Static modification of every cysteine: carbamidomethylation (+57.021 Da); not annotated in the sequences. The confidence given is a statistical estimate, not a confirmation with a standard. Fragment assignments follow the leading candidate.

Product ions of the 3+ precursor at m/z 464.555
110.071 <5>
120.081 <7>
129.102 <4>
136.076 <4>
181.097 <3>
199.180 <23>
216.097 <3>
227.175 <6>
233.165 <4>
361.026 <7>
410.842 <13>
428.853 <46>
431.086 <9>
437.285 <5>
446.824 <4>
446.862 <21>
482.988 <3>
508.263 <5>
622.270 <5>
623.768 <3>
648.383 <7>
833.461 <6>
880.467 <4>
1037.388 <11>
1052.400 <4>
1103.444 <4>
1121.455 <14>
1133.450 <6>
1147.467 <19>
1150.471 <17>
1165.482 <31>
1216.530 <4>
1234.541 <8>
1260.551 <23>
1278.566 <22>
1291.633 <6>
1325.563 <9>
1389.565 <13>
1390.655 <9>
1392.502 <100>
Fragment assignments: none
Likeliest peptide: unassigned
Measured neutral mass: 1390.643 Da

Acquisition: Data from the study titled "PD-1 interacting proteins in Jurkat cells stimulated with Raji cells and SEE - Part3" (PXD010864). Sample species: Homo sapiens. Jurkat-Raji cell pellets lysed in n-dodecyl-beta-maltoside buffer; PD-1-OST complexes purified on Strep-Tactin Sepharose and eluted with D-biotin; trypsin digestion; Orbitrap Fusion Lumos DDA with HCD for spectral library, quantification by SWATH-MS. Recorded for this sample: strain: Jurkat T cells with Raji B cells; material: cell lysate; extract: Strep-Tactin affinity purification of PD-1 complexes. The enzyme used for digestion was trypsin. The data come from Orbitrap Fusion Lumos. Charge deconvolution was applied to those fragments whose charge was readable.